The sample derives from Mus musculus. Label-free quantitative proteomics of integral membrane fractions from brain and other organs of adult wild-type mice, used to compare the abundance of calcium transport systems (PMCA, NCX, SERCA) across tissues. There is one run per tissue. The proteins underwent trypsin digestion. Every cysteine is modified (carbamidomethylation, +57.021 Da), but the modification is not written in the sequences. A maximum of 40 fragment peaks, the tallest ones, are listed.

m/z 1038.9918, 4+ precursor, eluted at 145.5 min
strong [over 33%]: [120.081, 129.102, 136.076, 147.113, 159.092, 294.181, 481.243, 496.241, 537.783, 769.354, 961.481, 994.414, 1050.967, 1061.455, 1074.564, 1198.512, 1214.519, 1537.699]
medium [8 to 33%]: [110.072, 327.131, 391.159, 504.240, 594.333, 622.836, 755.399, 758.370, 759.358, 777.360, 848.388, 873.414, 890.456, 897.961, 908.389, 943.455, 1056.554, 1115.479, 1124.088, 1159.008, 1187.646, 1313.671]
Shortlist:
1) LPCSFATLALLGSYTIQSELGDYDPELHGMDYVSDFK, 0.99
Mods: only the fixed ones; Monoisotopic mass: 4151.9384 Da; Matched intensity: 76%; Cleavages seen: 17 of 36; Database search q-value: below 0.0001; Protein: Protein 4.1 (Epb41, P48193); Residues: 319-355; Protein's organism: Mus musculus; Observed mass: 4151.938 Da; Order not fixed by the main ion series: L1-T7, G12-Q17, G21-D22, Y23-D24, P25-L27, G29-D31, Y32-V33, S34-D35
Ions assigned:
110.072: immonium H
120.081: immonium F
129.102: y1-H2O
136.076: immonium Y
147.113: y1
294.181: y2
496.241: y4
758.370: y6
759.358: b7-H2O
769.354: y13++
777.360: b7
890.456: b8
908.389: y15++
943.455: b9-H2O
961.481: b9
994.414: y17++
1050.967: y18++
1056.554: b10-H2O
1061.455: y9
1074.564: b10
1115.479: y19++
1159.008: y20++
1187.646: b11
1198.512: y10
1214.519: y21-NH3++
1313.671: b13-H2O
1537.699: y13